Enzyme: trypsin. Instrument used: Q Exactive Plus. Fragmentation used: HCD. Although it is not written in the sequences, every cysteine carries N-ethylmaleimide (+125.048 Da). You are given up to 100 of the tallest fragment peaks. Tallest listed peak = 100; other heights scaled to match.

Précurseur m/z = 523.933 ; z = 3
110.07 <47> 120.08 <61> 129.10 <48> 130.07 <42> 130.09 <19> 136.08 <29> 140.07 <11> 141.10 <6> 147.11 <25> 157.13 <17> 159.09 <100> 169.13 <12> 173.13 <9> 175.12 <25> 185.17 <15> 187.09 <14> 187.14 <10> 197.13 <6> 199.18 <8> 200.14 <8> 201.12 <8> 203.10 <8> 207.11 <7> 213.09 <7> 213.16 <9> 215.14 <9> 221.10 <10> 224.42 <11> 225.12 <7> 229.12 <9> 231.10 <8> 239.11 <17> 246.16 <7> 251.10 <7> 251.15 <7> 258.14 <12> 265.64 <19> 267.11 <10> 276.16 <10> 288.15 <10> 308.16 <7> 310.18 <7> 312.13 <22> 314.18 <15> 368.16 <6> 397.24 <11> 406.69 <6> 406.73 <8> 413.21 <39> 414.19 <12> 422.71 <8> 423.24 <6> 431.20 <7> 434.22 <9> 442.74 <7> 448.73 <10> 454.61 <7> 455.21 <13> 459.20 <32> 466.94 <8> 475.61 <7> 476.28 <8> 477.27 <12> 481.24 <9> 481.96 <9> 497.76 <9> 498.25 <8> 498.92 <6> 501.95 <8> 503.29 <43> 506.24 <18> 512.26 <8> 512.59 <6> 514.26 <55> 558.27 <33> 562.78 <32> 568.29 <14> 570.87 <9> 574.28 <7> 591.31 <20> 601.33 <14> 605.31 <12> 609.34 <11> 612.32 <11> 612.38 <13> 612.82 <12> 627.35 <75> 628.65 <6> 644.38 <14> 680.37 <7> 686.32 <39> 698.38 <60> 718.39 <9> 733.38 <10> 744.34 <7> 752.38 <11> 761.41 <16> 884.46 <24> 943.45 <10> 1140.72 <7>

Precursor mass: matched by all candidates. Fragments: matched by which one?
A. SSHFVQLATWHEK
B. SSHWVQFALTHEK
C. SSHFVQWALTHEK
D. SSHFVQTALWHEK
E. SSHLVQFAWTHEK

It is C, SSHFVQWALTHEK.

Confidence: 0.99
Ions assigned: y(1)+ (147.11), y(2)+ (276.16), y(3)+ (413.21), y(3)++ (207.11), y(4)+ (514.26), y(5)+ (627.35), y(5)++ (314.18), y(6)+ (698.38), y(7)+ (884.46), y(7)++ (442.74), b(3)+ (312.13), b(4)+ (459.20), b(5)+ (558.27), b(6)+ (686.32), b(8)+ (943.45), y(1)-H2O+ (129.10), y(1)-NH3+ (130.09), y(2)-H2O+ (258.14), y(5)-H2O+ (609.34), y(6)-H2O+ (680.37), y(7)-NH3++ (434.22), y(8)-H2O++ (497.76), y(8)-NH3++ (498.25), a(4)+ (431.20), internal-LT-CO (187.14), internal-LT-H2O (197.13), internal-LT (215.14), internal-TH-H2O (221.10), internal-TH (239.11), internal-HE (267.11), internal-THE (368.16), internal-ALTH (423.24), internal-LTHE (481.24), internal-HFVQ (512.26), imm. H (110.07), imm. F (120.08), imm. W (159.09)
Likely also present: GHM(ox)ILLEGINTGTAK [z=3] - b(4)+ (455.21), y(5)+ (477.27), b(5)+ (568.29), y(6)+ (591.31), y(8)+ (761.41)